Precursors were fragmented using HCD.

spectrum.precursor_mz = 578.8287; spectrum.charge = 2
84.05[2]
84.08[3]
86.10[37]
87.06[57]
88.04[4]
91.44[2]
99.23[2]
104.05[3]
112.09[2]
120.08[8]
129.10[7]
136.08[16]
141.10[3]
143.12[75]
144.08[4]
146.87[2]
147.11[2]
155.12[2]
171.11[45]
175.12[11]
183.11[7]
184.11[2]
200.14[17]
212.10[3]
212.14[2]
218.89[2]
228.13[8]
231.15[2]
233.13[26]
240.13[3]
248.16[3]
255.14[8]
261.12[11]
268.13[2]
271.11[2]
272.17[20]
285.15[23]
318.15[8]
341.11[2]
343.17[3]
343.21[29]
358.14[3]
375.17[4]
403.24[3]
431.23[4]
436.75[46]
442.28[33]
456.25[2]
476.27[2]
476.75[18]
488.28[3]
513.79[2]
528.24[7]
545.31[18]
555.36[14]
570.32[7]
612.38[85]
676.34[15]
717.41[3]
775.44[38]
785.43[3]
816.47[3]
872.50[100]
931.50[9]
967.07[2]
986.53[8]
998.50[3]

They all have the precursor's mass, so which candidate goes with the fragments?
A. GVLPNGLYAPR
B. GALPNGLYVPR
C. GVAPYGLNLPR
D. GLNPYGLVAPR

D fits best. Count of matched b and y ions: 3 for A, 2 for B, 4 for C and 12 for D.

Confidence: confident
Fragment annotation: 175.12 is y1 +R | 272.17 is y2 +P | 343.21 is y3 +A | 442.28 is y4 +V | 555.36 is y5 +L | 612.38 is y6 +G | 775.44 is y7 +Y | 872.50 is y8 +P | 436.75 is y8^2+ | 986.53 is y9 +N | 171.11 is b2 +GL | 285.15 is b3 +N | 255.14 is y2-NH3 | 268.13 is b3-NH3 | 528.24 is b5-NH3 | 143.12 is a2 | 570.32 is prec-NH3^2+ | 184.11 is internal NP-CO | 200.14 is internal LN-CO | 212.10 is internal NP | 228.13 is internal LN | 233.13 is internal PY-CO | 261.12 is internal PY | 318.15 is internal PYG | 431.23 is internal PYGL | 86.10 is imm L/I | 87.06 is imm N | 112.09 is imm R-NH3 | 136.08 is imm Y